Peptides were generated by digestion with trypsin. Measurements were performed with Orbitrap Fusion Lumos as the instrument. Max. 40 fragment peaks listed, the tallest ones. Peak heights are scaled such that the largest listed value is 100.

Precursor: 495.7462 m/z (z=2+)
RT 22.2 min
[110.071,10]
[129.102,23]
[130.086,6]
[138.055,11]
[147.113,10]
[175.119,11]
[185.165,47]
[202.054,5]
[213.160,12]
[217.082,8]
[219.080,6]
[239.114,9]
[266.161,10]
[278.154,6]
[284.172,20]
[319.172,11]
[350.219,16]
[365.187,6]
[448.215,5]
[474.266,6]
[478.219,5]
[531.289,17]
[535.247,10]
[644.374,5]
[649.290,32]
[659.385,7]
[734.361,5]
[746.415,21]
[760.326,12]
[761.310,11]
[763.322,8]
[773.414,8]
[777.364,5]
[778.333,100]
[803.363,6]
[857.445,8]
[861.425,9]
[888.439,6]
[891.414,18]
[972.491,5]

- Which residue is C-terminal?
  R = arginine.

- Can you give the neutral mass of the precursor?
  989.478 Da, the result of (m/z minus 1.00728) times 2.

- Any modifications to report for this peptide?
  Nope.

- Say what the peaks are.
    175.119 y1+ +R
  319.172 y3+ +GS
  448.215 y4+ +E
  535.247 y5+ +S
  649.290 y6+ +N
  778.333 y7+ +E
  891.414 y8+ +I
  213.160 b2+ +VI
  760.326 y7-H2O+
  761.310 y7-NH3+
  185.165 a2+
  217.082 int. SE

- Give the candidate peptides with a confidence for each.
  VIENSEGSR, probability 0.99

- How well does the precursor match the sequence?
  +0.1 ppm, based on a calculated m/z of 495.7462.